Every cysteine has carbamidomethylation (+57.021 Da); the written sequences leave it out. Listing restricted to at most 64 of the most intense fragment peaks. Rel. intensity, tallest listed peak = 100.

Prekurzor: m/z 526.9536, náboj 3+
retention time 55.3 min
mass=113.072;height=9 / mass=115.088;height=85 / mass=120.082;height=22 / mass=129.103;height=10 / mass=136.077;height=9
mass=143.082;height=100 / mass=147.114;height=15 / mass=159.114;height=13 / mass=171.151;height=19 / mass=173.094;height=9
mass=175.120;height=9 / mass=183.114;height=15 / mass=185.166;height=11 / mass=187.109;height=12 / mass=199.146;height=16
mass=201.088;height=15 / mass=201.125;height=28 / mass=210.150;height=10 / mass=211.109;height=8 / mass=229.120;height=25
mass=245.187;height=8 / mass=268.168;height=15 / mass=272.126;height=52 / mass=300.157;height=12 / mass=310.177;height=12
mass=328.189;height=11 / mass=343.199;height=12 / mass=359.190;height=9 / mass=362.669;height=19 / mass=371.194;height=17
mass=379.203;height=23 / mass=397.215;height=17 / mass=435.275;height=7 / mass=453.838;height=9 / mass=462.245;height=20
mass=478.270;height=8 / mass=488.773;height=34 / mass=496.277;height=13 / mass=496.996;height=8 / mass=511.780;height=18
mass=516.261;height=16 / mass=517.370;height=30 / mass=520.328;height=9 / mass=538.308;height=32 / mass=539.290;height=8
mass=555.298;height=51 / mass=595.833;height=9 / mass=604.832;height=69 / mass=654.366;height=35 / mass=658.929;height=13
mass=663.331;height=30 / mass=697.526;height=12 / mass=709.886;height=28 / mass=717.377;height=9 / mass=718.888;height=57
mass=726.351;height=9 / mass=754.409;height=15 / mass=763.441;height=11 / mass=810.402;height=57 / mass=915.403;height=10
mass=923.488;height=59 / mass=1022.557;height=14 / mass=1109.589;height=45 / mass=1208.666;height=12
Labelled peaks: 147.114 y(1) +K | 379.203 y(3) +TM | 516.261 y(4) +H | 663.331 y(5) +F | 810.402 y(6) +F | 923.488 y(7) +L | 462.245 y(7)^2 | 1022.557 y(8) +V | 511.780 y(8)^2 | 1109.589 y(9) +S | 555.298 y(9)^2 | 1208.666 y(10) +V | 604.832 y(10)^2 | 654.366 y(11)^2 +V | 718.888 y(12)^2 +E | 754.409 y(13)^2 +A | 143.082 b(2) +AA | 272.126 b(3) +E | 371.194 b(4) +V | 129.103 y(1)-18 | 709.886 y(12)-18^2 | 539.290 b(6)-18 | 115.088 a(2) | 343.199 a(4) | 159.114 internal VS-28 | 171.151 internal VV-28 | 173.094 internal AE-28 | 187.109 internal VS | 199.146 internal VV | 201.088 internal AE | 201.125 internal EV-28 | 211.109 internal EV-18 | 229.120 internal EV | 300.157 internal AEV | 310.177 internal EVV-18 | 328.189 internal EVV | 120.082 imm. F
Candidate: AAEVVSVLFFHTMK
Match probability: 99%
Modifications: none; Calculated mass: 1577.8276 Da; Precursor error: +7.2 ppm; Protein: Transketolase-like protein 2 (TKTL2, Q9H0I9); Position in protein: 45-58; Organism: Homo sapiens

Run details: The sample comes from Homo sapiens. How were the ions fragmented? By HCD.